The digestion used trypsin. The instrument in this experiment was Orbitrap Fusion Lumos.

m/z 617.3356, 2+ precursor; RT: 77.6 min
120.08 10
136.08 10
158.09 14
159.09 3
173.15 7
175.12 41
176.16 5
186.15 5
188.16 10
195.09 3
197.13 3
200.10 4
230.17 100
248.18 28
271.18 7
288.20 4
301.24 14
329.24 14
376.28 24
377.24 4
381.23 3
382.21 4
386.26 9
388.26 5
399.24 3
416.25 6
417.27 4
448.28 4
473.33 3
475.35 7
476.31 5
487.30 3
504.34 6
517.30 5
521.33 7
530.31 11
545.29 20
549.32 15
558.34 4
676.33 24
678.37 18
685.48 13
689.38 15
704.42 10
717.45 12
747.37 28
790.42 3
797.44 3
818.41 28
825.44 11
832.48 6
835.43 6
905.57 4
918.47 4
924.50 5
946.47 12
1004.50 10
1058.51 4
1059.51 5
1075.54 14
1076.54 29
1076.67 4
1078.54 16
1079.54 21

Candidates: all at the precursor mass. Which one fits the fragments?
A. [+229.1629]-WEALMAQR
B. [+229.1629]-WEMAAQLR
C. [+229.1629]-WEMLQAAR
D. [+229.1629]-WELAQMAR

[+229.1629]-WEMAAQLR, candidate B.

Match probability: 99%
Marked peaks: 230.17 (whole tag) | 175.12 (y1) | 747.37 (b4) | 818.41 (b5) | 676.33 (b3) | 545.29 (b2) | 689.38 (y6) | 158.09 (y1-NH3) | 946.47 (b6) | 271.18 (y2-NH3) | 416.25 (b1) | 388.26 (a1) | 517.30 (a2) | 558.34 (y5) | 288.20 (y2) | 918.47 (a6) | 159.09 (immonium W) | 399.24 (y3-NH3) | 790.42 (a5) | 487.30 (y4)